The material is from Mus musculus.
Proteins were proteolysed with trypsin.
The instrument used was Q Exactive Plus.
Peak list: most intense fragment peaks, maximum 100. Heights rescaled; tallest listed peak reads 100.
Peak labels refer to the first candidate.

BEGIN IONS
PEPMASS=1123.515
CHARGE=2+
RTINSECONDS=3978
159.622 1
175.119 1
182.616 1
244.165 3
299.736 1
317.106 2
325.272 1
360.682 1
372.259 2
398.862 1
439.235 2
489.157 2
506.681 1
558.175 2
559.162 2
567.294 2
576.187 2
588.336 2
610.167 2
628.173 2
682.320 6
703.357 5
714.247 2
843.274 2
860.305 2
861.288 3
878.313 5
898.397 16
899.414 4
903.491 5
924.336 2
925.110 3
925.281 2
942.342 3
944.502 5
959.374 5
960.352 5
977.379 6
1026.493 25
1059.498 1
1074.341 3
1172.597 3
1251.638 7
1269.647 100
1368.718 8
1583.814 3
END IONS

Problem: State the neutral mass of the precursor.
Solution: Take the m/z, subtract 1.00728, multiply what remains by 2, and you get 2245.015 Da.

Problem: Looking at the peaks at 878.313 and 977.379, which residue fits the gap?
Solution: Difference 99.066, in line with valine (V) (residue mass 99.068).

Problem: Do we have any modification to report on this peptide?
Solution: No reportable modification.

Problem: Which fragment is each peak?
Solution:
y2 +PK 244.165
y3 +K 372.259
y5 +TD 588.336
y6 +D 703.357
y8 +LQ 944.502
y10 +PM 1172.597
y11 +P 1269.647
y12 +V 1368.718
y14 +SQ 1583.814
b5 489.157
b6 +S 576.187
b9 +SSQ 878.313
b10 +V 977.379
y11-H2O 1251.638
b6-H2O 558.175
b6-NH3 559.162
b9-H2O 860.305
b9-NH3 861.288
b10-H2O 959.374
b10-NH3 960.352
internal-PPML 439.235
internal-PPMLQ 567.294
internal-PPMLQD 682.320

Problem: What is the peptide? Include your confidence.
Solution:
#1 GDSDNSSSQVPPMLQDTDKPK (99%)

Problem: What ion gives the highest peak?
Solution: mz=1269.647; ion=y11; description=the last 11 residues (PPMLQDTDKPK), charge 1+

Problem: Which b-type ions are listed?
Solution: b5, b6, b9 and b10.

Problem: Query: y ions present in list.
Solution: y2, y3, y5, y6, y8, y10, y11, y12 and y14.